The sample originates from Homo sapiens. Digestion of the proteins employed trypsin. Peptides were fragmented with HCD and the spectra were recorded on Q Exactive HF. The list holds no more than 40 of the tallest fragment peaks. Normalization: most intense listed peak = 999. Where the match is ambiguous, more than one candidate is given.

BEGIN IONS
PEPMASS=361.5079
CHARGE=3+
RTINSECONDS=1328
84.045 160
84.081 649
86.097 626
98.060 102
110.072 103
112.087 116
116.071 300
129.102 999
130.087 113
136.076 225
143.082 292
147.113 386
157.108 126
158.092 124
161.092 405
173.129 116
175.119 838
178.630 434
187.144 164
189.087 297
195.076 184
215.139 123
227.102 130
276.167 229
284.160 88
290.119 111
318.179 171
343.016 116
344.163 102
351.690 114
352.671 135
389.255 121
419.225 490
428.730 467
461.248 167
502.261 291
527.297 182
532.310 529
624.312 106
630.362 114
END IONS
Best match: RRC(triox)DDLTR [0.85]
Chemical formula: C39H71N17O17S; Theoretical neutral mass: 1081.4935 Da; Precursor mass error: +7.8 ppm; Backbone bonds with an ion: 5 of 7; Organism: Homo sapiens
Fragment assignments:
86.097 → immonium L/I
112.087 → immonium R-NH3
157.108 → b2(2+)
158.092 → y1-NH3
175.119 → y1
276.167 → y2
290.119 → b4(2+)
389.255 → y3